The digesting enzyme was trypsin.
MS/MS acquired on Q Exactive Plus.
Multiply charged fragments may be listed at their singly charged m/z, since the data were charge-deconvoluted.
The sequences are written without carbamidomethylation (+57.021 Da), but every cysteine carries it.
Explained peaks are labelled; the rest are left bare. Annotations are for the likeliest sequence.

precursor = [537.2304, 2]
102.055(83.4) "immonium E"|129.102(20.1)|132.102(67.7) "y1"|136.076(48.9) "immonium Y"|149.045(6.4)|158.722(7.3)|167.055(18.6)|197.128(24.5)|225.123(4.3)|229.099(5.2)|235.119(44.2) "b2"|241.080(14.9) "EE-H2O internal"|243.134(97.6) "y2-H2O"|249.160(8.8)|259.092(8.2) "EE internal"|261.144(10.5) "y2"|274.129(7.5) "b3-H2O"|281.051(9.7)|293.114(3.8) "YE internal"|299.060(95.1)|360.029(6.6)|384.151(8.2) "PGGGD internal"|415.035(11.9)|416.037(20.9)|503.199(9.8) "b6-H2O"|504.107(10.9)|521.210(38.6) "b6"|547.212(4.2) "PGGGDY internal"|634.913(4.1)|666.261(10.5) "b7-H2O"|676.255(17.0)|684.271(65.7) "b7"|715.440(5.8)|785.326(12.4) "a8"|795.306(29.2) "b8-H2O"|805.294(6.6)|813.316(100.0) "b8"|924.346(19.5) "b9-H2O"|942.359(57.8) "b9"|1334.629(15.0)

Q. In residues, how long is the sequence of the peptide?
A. It has 10 residues.

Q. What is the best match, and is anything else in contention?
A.
- HPGGGDYEEL 99%

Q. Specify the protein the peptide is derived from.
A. Rab-like protein 6 (RABL6, Q3YEC7), residues 720 to 729.

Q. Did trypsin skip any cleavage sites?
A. Zero.

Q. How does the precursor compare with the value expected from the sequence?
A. The theoretical m/z is 537.2304, which gives an error of +0.1 ppm.

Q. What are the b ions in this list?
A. b2, b6, b7, b8 and b9.